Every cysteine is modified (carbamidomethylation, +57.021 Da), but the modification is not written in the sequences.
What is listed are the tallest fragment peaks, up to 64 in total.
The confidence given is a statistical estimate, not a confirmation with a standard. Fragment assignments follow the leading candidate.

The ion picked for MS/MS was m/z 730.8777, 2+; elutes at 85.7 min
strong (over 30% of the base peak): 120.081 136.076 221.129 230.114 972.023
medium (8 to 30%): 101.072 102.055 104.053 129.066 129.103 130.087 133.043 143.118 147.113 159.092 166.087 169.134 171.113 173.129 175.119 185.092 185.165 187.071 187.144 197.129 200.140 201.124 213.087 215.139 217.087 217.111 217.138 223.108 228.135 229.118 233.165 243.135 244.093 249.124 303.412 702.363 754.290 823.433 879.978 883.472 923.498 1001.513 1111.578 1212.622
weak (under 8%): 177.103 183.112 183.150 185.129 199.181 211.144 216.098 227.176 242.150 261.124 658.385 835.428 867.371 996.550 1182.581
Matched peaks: 120.08 = imm. F; 221.13 = a2; 136.08 = imm. Y; 249.12 = b2; 1212.62 = y10; 883.47 = y7; 166.09 = y1; 1111.58 = y9; 835.43 = b7; 996.55 = y8; 1182.58 = b10
Putative IDs:
- TFTDLTRPYSIF - 95%
Calculated monoisotopic mass: 1459.7347 Da
Bonds covered: 7 of 11
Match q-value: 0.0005
Taxon: Mus musculus
Cleavage: one end was not made by the enzyme
Residues whose order the peaks leave open: T1-F2, T6-R7, P8-S10

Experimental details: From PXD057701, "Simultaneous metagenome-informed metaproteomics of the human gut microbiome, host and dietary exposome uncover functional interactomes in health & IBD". Species listed for the study: Homo sapiens and Mus musculus. The digesting enzyme was trypsin. Fragmentation type: HCD.